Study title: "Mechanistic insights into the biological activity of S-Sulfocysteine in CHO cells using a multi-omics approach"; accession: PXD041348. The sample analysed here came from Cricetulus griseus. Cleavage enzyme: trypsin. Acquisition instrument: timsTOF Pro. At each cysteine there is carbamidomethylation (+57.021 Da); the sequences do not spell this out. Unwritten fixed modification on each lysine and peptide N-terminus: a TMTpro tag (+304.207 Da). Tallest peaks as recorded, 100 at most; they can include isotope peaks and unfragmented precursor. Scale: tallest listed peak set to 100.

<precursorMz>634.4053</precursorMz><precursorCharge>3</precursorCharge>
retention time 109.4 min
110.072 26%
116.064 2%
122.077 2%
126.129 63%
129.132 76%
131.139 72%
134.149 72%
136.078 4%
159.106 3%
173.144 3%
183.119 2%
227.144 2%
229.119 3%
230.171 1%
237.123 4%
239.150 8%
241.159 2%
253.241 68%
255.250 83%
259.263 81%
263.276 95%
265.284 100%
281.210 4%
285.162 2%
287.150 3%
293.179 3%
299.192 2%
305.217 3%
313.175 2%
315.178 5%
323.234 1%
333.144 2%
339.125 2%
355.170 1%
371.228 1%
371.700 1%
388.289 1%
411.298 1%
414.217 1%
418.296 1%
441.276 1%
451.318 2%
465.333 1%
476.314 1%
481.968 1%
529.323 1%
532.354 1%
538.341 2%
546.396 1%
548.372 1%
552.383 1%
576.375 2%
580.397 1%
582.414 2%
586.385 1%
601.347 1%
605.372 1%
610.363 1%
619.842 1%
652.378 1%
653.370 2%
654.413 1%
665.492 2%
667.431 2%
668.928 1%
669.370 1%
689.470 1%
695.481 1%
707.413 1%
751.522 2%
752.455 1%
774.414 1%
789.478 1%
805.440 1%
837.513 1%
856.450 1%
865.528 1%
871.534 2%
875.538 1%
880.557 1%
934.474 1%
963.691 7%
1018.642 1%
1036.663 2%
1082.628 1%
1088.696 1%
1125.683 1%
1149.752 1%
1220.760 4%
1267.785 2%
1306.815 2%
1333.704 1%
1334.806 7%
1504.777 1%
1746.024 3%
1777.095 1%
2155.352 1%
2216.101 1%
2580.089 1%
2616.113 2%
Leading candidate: KIWLVDSK (prob. 90%)
Calculated mass: 1900.1968 Da
Matched intensity: 33%
Backbone bonds with an ion: 5 of 7
Ion assignments: 126.129 -> tag reporter | 129.132 -> tag reporter | 131.139 -> tag reporter | 134.149 -> tag reporter | 451.318 -> y1 | 538.341 -> y2 | 653.370 -> y3 | 752.455 -> y4 | 865.528 -> y5 | 1018.642 -> b3-18 | 1036.663 -> b3 | 1149.752 -> b4